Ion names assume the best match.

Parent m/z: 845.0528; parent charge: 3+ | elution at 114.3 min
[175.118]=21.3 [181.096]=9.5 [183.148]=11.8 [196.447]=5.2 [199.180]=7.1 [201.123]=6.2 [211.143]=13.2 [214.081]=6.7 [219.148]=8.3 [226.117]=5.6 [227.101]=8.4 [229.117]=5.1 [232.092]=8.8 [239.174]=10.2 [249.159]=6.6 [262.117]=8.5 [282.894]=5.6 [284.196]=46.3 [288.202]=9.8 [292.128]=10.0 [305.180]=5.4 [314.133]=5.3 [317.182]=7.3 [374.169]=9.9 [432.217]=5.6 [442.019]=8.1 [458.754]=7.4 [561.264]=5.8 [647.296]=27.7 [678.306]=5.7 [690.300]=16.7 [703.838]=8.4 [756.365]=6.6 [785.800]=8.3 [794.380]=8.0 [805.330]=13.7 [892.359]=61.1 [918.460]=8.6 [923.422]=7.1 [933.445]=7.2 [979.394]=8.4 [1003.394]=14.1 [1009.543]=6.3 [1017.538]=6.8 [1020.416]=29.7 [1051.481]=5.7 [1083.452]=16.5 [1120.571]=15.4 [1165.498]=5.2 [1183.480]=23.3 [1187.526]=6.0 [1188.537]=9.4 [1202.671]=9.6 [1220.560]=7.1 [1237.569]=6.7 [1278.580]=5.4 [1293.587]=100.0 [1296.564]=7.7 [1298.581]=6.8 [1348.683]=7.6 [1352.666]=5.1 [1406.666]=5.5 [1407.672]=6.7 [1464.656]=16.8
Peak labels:
  175.118 y1+
  432.217 y3+
  561.264 y4+
  690.300 y5+
  805.330 y6+
  892.359 y7+
  1020.416 y8+
  1183.480 y9+
  1296.564 y10+
  1464.656 y12+
  232.092 b3+
  1237.569 b12+
  1003.394 y8-NH3+
  214.081 b3-H2O+
  678.306 b7-H2O+
  314.133 SPE internal
  374.169 PEF internal
Putative IDs:
- SSGLYTSPEFPAIYQSDEEQER [almost certain, 99%]
Mods: none
Formula: C110H161N27O42
Calculated mass: 2532.1292 Da
Precursor error: +2.9 ppm
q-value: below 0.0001
Protein: Vacuolar fusion protein MON1 homolog (MON1A, A0A671WR09)
Location: 419-440
Observed mass: 2532.137 Da
Order not shown by the fragments: S1-G3, L4-F10, P11-A12, Q20-E21

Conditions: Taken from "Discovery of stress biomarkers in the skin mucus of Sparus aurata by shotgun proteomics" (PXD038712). Sample: Sparus aurata. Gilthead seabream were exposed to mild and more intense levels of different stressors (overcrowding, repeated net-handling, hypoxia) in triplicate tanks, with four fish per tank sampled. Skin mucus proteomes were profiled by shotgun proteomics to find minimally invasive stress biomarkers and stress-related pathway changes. The sample: material: skin mucus; treatment: hypoxia. Proteins were subjected to digestion with trypsin. Acquired on Q Exactive.